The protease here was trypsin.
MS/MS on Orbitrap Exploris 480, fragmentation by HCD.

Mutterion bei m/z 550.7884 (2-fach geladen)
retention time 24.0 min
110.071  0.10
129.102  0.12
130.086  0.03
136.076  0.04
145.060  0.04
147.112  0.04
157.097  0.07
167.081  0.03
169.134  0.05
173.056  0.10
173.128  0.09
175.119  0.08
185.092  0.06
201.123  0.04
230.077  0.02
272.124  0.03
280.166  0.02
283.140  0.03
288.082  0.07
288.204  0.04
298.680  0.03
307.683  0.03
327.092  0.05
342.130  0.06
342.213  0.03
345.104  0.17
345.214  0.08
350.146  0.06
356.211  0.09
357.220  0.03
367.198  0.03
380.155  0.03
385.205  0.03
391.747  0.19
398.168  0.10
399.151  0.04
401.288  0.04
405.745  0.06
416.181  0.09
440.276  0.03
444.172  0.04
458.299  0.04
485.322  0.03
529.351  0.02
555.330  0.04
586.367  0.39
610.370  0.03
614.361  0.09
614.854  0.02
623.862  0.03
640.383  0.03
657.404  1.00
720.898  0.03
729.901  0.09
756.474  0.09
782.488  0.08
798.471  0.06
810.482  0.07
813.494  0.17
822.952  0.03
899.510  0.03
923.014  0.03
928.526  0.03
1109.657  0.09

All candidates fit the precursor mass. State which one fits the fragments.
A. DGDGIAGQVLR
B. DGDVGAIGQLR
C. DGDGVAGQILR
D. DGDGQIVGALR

Option C: DGDGVAGQILR. Matched b and y ions stand at 8 for A, 9 for B, 13 for C and 8 for D.

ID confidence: almost certain, 99%
Peaks accounted for:
657.404: y6
586.367: y5
345.104: b4
813.494: y8
129.102: internal GV-CO
173.056: b2
416.181: a5
756.474: y7
175.119: y1
288.082: b3
157.097: internal GV
327.092: b4-H2O
444.172: b5
288.204: y2
145.060: a2
401.288: y3
928.526: y9
272.124: internal DGV
640.383: y6-NH3
529.351: y4
230.077: internal GDG
Probably co-isolated: SIRKEPVPSLSVPDHPLTPKDLPTK [z=5] - y1 147.112, b2 201.123, y3 345.214, y4 458.299, b4 485.322, b5 614.361, y7 798.471, b7 810.482, y10 1109.657